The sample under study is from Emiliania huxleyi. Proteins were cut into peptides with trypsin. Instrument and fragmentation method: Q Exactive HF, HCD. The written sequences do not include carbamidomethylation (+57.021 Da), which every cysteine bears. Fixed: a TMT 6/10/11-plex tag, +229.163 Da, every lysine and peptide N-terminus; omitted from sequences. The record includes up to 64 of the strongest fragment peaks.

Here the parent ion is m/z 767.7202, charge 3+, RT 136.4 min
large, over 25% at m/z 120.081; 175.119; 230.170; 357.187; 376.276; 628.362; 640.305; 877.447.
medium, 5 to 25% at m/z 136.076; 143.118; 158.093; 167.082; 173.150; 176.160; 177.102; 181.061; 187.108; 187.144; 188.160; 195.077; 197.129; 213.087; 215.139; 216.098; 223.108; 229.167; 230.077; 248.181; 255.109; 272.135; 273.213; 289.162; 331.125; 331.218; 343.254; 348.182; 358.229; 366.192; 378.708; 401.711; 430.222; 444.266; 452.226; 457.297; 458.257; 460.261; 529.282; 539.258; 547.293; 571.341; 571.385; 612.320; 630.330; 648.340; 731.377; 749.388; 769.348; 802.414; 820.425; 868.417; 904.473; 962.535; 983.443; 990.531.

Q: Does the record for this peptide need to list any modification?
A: No, nothing to report.

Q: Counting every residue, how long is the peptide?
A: 19 residues.

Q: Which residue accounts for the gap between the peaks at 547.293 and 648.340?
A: Subtraction gives 101.047, which matches the residue mass of threonine (T) (101.048).

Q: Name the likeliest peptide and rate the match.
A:
1) TESTTAGLLTNDVETSYNR [99%]

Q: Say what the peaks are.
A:
ion	m/z
imm Y	136.076
y1-NH3	158.093
y1	175.119
int. LT-CO	187.144
int. LT-H2O	197.129
int. LT	215.139
int. TN	216.098
int. ND	230.077
cleaved tag	230.170
y2-NH3	272.135
y2	289.162
int. TND	331.125
b1	331.218
y3	452.226
b2	460.261
b3-H2O	529.282
y4	539.258
b3	547.293
b4-H2O	630.330
y5	640.305
b4	648.340
b5-H2O	731.377
b5	749.388
y6	769.348
b6-H2O	802.414
b6	820.425
y7	868.417
b7	877.447
a8	962.535
y8	983.443
b8	990.531